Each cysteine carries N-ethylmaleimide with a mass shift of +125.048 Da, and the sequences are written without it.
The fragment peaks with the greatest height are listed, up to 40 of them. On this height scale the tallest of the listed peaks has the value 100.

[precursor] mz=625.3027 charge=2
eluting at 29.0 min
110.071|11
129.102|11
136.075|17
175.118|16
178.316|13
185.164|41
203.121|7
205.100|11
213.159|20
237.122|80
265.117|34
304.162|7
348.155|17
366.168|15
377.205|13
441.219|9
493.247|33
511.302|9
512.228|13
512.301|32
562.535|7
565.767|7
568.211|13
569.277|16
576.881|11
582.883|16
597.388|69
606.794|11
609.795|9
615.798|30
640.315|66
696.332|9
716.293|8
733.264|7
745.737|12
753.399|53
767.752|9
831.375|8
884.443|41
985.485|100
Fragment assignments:
110.071: immonium H
136.075: immonium Y
175.118: y(1)
237.122: a(2)
265.117: b(2)
304.162: y(2)
348.155: b(3)-H2O
366.168: b(3)
377.205: y(6)++
441.219: y(3)
493.247: y(8)++
565.767: y(9)-H2O++
569.277: y(4)
640.315: y(5)
753.399: y(6)
884.443: y(7)
985.485: y(8)
Matches: {"TYTMLAQHER": "99%"}
Elemental formula: C53H84N16O17S; Theoretical neutral mass: 1248.5921 Da; Intensity explained: 59%; Bonds covered: 8 of 9; Specificity: one end was not made by the enzyme

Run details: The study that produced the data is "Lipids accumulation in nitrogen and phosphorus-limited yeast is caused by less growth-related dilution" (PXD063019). The study covers Yarrowia lipolytica and Rhodotorula toruloides. The sample: strain: IFO0880; material: cells; method: label-free data-dependent acquisition, Orbitrap Fusion Lumos. Peptides were generated by digestion with trypsin. Peptide fragmentation: HCD.